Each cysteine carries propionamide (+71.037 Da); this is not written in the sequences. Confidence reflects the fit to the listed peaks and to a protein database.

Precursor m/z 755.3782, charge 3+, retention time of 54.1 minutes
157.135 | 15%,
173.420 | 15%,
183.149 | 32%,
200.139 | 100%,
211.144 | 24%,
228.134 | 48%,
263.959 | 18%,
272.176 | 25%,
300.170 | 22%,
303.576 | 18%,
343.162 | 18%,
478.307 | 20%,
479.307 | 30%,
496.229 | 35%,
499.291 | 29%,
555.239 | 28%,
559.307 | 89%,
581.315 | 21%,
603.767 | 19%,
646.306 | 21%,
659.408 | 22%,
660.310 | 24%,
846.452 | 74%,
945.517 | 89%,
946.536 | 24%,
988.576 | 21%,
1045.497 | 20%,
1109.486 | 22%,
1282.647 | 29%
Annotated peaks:
| m/z | ion |
|---|---|
| 183.149 | internal PI-CO |
| 211.144 | internal PI |
| 272.176 | a2 |
| 300.170 | b2 |
| 555.239 | b9++ |
| 559.307 | y5 |
| 603.767 | b10++ |
| 660.310 | b11++ |
| 846.452 | y8 |
| 945.517 | y9 |
| 1109.486 | b9 |
Proposed sequence: LWM(ox)ASM(ox)KNDPIVSSLPTDVK
Confidence in the match: strong
Mods: oxidation on M3 and oxidation on M6 | Calculated monoisotopic mass: 2263.1228 Da | Error: -4.4 ppm | Backbone bonds with an ion: 6 of 19 | Taxon: Bos taurus | Order not fixed by the main ion series: L1-W2, M3-D9, S13-L15, P16-K20

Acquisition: Taxonomy: Bos taurus. Recorded for this sample: strain: German Holstein; material: kidney cortex and medulla; medium: total mixed ration, 15% crude protein. The protease here was trypsin. Data acquired on Q Exactive HF.